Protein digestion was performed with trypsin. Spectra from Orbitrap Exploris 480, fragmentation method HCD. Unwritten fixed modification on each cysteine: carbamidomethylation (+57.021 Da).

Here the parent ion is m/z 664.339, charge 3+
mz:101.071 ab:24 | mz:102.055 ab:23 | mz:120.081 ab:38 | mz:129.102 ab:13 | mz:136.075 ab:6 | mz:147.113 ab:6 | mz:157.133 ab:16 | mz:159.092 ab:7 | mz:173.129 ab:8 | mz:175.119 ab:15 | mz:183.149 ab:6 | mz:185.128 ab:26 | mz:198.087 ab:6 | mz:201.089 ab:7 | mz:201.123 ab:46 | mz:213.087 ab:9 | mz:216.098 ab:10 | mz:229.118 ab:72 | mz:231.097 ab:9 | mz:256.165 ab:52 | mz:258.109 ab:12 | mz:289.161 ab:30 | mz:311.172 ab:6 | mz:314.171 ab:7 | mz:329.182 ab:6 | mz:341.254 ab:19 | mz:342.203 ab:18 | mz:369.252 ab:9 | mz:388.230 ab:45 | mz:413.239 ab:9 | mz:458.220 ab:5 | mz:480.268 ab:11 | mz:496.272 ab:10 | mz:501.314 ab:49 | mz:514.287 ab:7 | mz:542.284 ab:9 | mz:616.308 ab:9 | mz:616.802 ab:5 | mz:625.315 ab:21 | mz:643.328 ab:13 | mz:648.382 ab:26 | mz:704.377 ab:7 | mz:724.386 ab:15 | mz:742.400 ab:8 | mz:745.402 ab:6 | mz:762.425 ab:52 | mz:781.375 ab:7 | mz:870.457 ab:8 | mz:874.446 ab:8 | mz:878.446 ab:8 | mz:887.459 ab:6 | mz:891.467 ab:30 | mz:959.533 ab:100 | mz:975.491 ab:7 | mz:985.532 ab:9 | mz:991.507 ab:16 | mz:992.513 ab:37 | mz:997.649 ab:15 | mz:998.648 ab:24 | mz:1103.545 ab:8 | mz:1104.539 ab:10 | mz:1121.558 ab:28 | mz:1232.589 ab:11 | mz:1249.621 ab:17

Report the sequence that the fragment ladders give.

For the precursor at m/z 664.339 in charge state 3+, the neutral mass is 1989.995 Da.

y series from the C-terminal end, starting value H2O + H+ (19.018):
y1 175.119: +156.101 = R
y2 289.161: +114.042 = N
y3 388.230: +99.069 = V
y4 501.314: +113.084 = L/I
y5 648.382: +147.068 = F
y6 762.425: +114.043 = N
y7 891.467: +129.042 = E
y8 992.513: +101.046 = T
y9 1121.558: +129.045 = E
y10 1249.621: +128.063 = Q
Beyond the last y ion, up to the whole peptide (MH+): 741.38 = a gap (residues unknown)

b ladder as read from the N-terminus, with a proton (1.007) as the base:
b2 229.118: +228.111 = maybe D + L/I, or E + V, or M + P; order not shown
b3 342.203: +113.085 = L/I
b4 413.239: +71.036 = A
b5 542.284: +129.045 = E
b6 643.328: +101.044 = T
b7 742.400: +99.072 = V
b8 870.457: +128.057 = Q

From these steps alone: (228.111 Da)LAETVQETENFLVNR. I and L are not distinguished.

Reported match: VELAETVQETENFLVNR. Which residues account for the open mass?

228.111 = VE (calculated 228.111)
Calculated mass 1990.001 Da; observed 1989.995 Da.

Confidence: very strong, 99%
Identified fragments: {"101.071": "Q immonium", "102.055": "E immonium", "120.081": "F immonium", "157.133": "int. LA-28", "175.119": "y1", "185.128": "int. LA", "201.089": "int. AE", "201.123": "a2", "213.087": "int. ET-18", "229.118": "b2", "231.097": "int. ET", "258.109": "int. QE", "289.161": "y2", "311.172": "int. TVQ-18", "314.171": "int. ELA", "329.182": "int. TVQ", "342.203": "b3", "388.230": "y3", "413.239": "b4", "458.220": "int. ETVQ", "501.314": "y4", "514.287": "a5", "542.284": "b5", "616.308": "y10-18(2+)", "616.802": "y10-17(2+)", "625.315": "y10(2+)", "643.328": "b6", "648.382": "y5", "724.386": "b7-18", "742.400": "b7", "745.402": "y6-17", "762.425": "y6", "781.375": "y13-17(2+)", "870.457": "b8", "874.446": "y7-17", "891.467": "y7", "975.491": "y8-17", "992.513": "y8", "1103.545": "y9-18", "1104.539": "y9-17", "1121.558": "y9", "1232.589": "y10-17", "1249.621": "y10"}